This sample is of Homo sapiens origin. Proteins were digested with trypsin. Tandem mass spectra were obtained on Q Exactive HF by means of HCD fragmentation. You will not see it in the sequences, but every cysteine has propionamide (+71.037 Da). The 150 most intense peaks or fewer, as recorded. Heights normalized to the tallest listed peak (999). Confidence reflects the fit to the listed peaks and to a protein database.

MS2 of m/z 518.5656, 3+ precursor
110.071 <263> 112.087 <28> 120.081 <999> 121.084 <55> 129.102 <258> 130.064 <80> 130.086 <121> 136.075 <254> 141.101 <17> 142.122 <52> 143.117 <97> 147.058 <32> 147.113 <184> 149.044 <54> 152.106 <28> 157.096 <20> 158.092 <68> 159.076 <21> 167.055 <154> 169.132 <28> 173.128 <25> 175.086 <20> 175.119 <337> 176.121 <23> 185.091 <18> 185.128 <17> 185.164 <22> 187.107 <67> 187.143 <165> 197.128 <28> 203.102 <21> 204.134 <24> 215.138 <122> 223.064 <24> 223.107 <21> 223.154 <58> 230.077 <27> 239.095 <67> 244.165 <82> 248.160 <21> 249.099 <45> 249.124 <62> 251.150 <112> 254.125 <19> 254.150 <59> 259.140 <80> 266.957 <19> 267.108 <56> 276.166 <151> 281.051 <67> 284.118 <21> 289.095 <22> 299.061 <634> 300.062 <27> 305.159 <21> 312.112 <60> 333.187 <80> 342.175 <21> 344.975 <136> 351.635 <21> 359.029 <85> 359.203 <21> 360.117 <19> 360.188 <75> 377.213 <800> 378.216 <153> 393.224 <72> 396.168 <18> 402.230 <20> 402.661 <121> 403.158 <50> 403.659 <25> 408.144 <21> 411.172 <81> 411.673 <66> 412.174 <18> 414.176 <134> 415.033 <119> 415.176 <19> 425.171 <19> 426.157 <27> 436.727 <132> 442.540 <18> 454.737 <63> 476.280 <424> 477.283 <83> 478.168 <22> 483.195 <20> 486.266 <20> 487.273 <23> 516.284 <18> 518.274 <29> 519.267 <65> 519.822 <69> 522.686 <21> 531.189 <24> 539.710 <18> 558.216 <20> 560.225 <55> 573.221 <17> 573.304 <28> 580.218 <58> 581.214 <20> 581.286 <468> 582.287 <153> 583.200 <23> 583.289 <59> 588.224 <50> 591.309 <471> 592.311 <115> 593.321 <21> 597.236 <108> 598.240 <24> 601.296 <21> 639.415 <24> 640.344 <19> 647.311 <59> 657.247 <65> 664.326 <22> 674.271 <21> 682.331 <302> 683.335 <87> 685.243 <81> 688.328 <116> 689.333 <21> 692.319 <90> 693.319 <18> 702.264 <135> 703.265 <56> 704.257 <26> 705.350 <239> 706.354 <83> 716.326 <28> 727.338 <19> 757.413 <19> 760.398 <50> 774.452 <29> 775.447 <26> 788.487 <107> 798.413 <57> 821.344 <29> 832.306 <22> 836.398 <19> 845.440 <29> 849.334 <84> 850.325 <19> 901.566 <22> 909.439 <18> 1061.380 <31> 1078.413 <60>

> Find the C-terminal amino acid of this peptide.
Arginine (R)

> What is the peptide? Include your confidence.
FEHCNFNDVTTR
How sure: very strong

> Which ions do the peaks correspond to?
175.119 -> y1, 276.166 -> y2, 377.213 -> y3, 476.280 -> y4, 591.309 -> y5, 705.350 -> y6, 414.176 -> b3, 588.224 -> b4, 702.264 -> b5, 351.635 -> b5++, 849.334 -> b6, 425.171 -> b6++, 1078.413 -> b8, 539.710 -> b8++, 158.092 -> y1-NH3, 259.140 -> y2-NH3, 359.203 -> y3-H2O, 360.188 -> y3-NH3, 573.304 -> y5-H2O, 688.328 -> y6-NH3, 396.168 -> b3-H2O, 685.243 -> b5-NH3, 832.306 -> b6-NH3, 1061.380 -> b8-NH3, 531.189 -> b8-NH3++, 249.124 -> a2, 560.225 -> a4, 674.271 -> a5, 185.091 -> internal TT-H2O, 203.102 -> internal TT, 230.077 -> internal ND, 249.099 -> internal EH-H2O, 267.108 -> internal EH, 284.118 -> internal HC-CO, 289.095 -> internal CN, 312.112 -> internal HC, 426.157 -> internal HCN, 573.221 -> internal HCNF, 110.071 -> Imm-H, 112.087 -> Imm-R-NH3, 120.081 -> Imm-F, 121.084 -> Imm-F M+1, 176.121 -> y1 M+1, 378.216 -> y3 M+1, 415.176 -> b3 M+1, 477.283 -> y4 M+1, 592.311 -> y5 M+1, 689.333 -> y6-NH3 M+1, 703.265 -> b5 M+1, 706.354 -> y6 M+1